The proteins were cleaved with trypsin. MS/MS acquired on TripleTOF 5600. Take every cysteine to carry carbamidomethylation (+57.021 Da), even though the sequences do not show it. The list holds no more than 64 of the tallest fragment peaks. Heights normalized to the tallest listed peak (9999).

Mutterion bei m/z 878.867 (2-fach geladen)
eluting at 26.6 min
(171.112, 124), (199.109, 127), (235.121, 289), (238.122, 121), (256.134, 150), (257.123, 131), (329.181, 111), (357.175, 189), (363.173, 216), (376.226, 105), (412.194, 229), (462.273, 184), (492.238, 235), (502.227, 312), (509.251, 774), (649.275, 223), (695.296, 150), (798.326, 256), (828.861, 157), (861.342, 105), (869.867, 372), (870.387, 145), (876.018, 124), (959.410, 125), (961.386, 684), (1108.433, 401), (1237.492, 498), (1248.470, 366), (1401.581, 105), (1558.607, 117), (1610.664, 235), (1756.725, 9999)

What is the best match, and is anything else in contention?
1) TPGTYEFYCEPHQGA (secure, 99%)

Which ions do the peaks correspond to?
y4 at 412.194 | y5 +P at 509.251 | y7 +CE at 798.326 | y8 +Y at 961.386 | y9 +F at 1108.433 | y10 +E at 1237.492 | y13 +GTY at 1558.607 | b2 +TP at 199.109 | b3 +G at 256.134 | b4 +T at 357.175 | b6 +YE at 649.275 | b8 +FY at 959.410 | b10 +CE at 1248.470 | b13 +PHQ at 1610.664 | y3-H2O at 257.123 | b3-H2O at 238.122 | b5-H2O at 502.227 | a2 at 171.112 | a4 at 329.181 | precursor-H2O 2+ at 869.867 | precursor at 1756.725

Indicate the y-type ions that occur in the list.
y4, y5, y7, y8, y9, y10 and y13.

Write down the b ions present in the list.
b2, b3, b4, b6, b8, b10 and b13.